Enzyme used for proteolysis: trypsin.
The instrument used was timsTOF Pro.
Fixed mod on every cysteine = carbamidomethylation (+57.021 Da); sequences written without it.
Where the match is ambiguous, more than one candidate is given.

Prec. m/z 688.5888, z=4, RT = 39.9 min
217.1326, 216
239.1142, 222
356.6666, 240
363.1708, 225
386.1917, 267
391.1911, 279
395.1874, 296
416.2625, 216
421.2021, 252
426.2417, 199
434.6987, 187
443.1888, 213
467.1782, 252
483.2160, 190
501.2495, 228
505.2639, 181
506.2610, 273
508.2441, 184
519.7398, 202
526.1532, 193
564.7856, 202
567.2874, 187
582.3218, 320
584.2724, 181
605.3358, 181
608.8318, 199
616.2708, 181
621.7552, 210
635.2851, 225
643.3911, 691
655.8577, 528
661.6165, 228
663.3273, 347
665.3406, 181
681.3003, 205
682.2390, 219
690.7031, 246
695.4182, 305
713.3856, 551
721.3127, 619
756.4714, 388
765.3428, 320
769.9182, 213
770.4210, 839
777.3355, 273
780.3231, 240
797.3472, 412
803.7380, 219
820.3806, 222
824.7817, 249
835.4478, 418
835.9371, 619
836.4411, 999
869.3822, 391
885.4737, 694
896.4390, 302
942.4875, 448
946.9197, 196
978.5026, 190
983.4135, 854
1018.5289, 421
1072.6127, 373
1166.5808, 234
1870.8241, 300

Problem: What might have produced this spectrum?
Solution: DFDKQYADVMIDTHQSTLNLLQR 0.99

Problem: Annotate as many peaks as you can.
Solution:
m/z 983.4135: b8
m/z 643.3911: y5
m/z 721.3127: b12++
m/z 713.3856: y12++
m/z 655.8577: y11++
m/z 942.4875: y16++
m/z 835.4478: y14++
m/z 797.3472: b6
m/z 756.4714: y6
m/z 1072.6127: y9
m/z 780.3231: b6-NH3
m/z 416.2625: y3
m/z 769.9182: y13++
m/z 434.6987: b7++
m/z 605.3358: y10++
m/z 616.2708: b5-H2O

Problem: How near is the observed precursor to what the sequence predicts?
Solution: The error is -2.6 ppm, given a calculated m/z of 688.5906.